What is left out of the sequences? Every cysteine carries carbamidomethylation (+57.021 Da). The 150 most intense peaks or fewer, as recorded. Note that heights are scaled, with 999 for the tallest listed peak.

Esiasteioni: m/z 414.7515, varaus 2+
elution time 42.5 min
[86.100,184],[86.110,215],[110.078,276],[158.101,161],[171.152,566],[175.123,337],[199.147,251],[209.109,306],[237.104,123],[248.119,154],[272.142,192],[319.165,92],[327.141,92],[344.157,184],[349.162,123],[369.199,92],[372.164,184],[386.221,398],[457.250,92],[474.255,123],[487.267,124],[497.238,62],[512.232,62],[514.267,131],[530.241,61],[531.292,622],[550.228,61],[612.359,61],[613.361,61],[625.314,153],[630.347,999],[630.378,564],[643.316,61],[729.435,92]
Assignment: VVVGIGER
Confidence: probable
Alternative assignments: none close
Modified residues: none | Chemical formula: C36H65N11O11 | Explained intensity: 39% | Neutral mass: 827.488 Da | Residues whose order the peaks leave open: G4-R8
Ions assigned: a(2) 171.152, b(2) 199.147, y(3)-17 344.157, y(5)-17 514.267, y(5) 531.292, y(6) 630.347, y(7) 729.435

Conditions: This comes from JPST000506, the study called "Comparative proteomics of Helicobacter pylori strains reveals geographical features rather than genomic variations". Sample details: organism: Helicobacter pylori. Digestion enzyme: trypsin.